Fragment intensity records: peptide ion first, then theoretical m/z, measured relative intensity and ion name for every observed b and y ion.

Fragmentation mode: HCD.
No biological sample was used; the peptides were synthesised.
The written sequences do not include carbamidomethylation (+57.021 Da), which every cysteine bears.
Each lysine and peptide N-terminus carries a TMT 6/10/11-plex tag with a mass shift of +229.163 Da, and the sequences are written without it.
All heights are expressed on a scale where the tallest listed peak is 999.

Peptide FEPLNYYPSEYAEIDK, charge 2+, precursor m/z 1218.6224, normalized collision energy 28
376.2757=799 [y1]
377.2386=80 [b1]
491.3027=180 [y2]
506.2812=999 [b2]
604.3867=130 [y3]
716.4180=150 [b4]
733.4293=100 [y4]
804.4664=80 [y5]
830.4610=240 [b5]
965.9854=120 [y14^2]
967.5298=160 [y6]
993.5243=420 [b6]
1030.5067=70 [y15^2]
1156.5876=629 [b7]
1183.6044=80 [y8]
1280.6571=849 [y9]
1443.7205=290 [y10]
1606.7838=120 [y11]
1930.9636=90 [y14]

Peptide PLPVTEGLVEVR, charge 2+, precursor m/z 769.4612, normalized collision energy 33
175.1190=300 [y1]
274.1874=559 [y2]
440.3070=629 [b2]
636.4282=70 [b4]
672.4039=200 [y6]
866.5185=130 [b6]
902.4942=100 [y8]
923.5400=270 [b7]
1001.5626=50 [y9]
1036.6240=220 [b8]
1098.6154=999 [y10]
1135.6924=110 [b9]
1211.6995=130 [y11]
1264.7350=300 [b10]

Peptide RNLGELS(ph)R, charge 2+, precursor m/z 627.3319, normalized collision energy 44
175.1190=999 [y1]
335.7135=70 [b4^2]
386.2713=260 [b1]
400.2348=599 [b5^2]
456.7769=190 [b6^2]
670.4198=210 [b4]
799.4623=739 [b5]
912.5464=170 [b6]

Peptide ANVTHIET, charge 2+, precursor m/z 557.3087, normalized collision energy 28
249.1081=20 [y2]
362.1922=30 [y3]
376.7163=999 [b5^2]
433.2583=509 [b6^2]
497.7796=769 [b7^2]
499.2511=30 [y4]
514.3187=30 [b3]
615.3663=220 [b4]
752.4252=210 [b5]
865.5093=30 [b6]

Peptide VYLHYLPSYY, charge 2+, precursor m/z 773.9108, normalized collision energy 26
182.0812=10 [y1]
329.2386=20 [b1]
345.1445=170 [y2]
432.1765=40 [y3]
453.2578=420 [b5^2]
492.3019=40 [b2]
509.7998=450 [b6^2]
529.2293=989 [y4]
558.3262=70 [b7^2]
601.8422=180 [b8^2]
605.3860=140 [b3]
642.3134=130 [y5]
683.3738=100 [b9^2]
742.4449=270 [b4]
905.5082=440 [b5]
942.4356=10 [y7]
1018.5923=999 [b6]

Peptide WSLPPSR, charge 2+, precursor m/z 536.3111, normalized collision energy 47
175.1190=669 [y1]
262.1510=30 [y2]
359.2037=100 [y3]
416.2495=350 [b1]
456.2565=559 [y4]
503.2816=999 [b2]
569.3406=90 [y5]
616.3656=470 [b3]
656.3726=160 [y6]

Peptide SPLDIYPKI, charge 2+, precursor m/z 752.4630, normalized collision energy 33
317.2022=869 [b1]
489.3598=30 [y2]
527.3391=80 [b3]
586.4125=999 [y3]
594.3655=60 [y8^2]
642.3660=809 [b4]
686.9156=270 [b8^2]
749.4759=400 [y4]
755.4501=280 [b5]
862.5599=350 [y5]
918.5134=290 [b6]
977.5869=70 [y6]
1090.6710=20 [y7]
1187.7238=280 [y8]

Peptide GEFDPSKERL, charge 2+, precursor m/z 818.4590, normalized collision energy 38
287.1917=50 [b1]
288.2030=80 [y2]
416.2343=160 [b2]
417.2456=40 [y3]
479.7978=350 [y6^2]
563.3027=50 [b3]
610.3398=10 [b7^2]
610.8455=20 [y8^2]
674.8611=30 [b8^2]
675.3668=30 [y9^2]
678.3297=999 [b4]
752.9116=60 [b9^2]
958.5883=859 [y6]
1220.6836=20 [y8]
1348.7148=20 [b8]
1349.7262=20 [y9]

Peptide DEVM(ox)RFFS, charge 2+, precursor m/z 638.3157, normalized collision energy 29
106.0499=31 [y1]
253.1183=277 [y2]
345.1971=860 [b1]
438.7260=553 [b5^2]
474.2397=584 [b2]
512.2602=353 [b6^2]
556.2878=154 [y4]
573.3082=507 [b3]
585.7944=999 [b7^2]
720.3436=184 [b4]
802.3916=154 [y6]
931.4342=230 [y7]

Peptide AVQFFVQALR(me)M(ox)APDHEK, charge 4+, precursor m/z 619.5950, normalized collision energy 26
321.6923=999 [y3^2]
376.2757=450 [y1]
427.7321=230 [y5^2]
505.3183=729 [y2]
518.9468=80 [y11^3]
528.3343=190 [b3]
536.7684=100 [y7^2]
551.9697=180 [y12^3]
600.9924=80 [y13^3]
642.3773=150 [y3]
650.0153=80 [y14^3]
657.6873=619 [b15^3]
675.4027=539 [b4]
678.3688=160 [y9^2]
700.7015=500 [b16^3]
713.8873=370 [y10^2]
725.7242=90 [y16^3]
775.9394=90 [b11^2]
777.9166=400 [y11^2]
811.4579=340 [b12^2]
822.4711=280 [b5]
827.4508=300 [y12^2]
917.4978=470 [b14^2]
921.5396=110 [b6]

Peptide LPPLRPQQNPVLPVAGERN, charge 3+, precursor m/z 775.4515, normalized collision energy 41
133.0608=30 [y1]
289.1619=140 [y2]
343.2543=999 [b1]
403.7761=60 [b5^2]
440.3070=60 [b2]
475.2259=40 [y4]
516.3318=30 [b7^2]
546.2631=80 [y5]
580.3611=60 [b8^2]
637.3826=260 [b9^2]
645.3315=30 [y6]
650.4438=70 [b4]
685.9089=110 [b10^2]
735.4431=190 [b11^2]
742.3842=290 [y7]
791.9852=140 [b12^2]
855.4683=120 [y8]
890.0458=10 [b14^2]
943.0237=30 [y17^2]
954.5367=20 [y9]
991.5502=280 [y18^2]
1018.5964=20 [b17^2]
1051.5895=190 [y10]
1165.6324=30 [y11]
1273.7578=10 [b9]
1293.6909=10 [y12]
1518.8024=30 [y14]

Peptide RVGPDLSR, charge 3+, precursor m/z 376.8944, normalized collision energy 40
175.1190=779 [y1]
193.6393=340 [b1^2]
262.1510=340 [y2]
271.6842=140 [b3^2]
294.1610=90 [y5^2]
320.2106=80 [b4^2]
375.2350=849 [y3]
377.7241=999 [b5^2]
386.2713=40 [b1]
434.2661=20 [b6^2]
477.7821=30 [b7^2]
485.3397=10 [b2]
490.2620=559 [y4]
587.3148=170 [y5]
639.4139=20 [b4]
644.3362=220 [y6]
743.4046=110 [y7]
754.4409=50 [b5]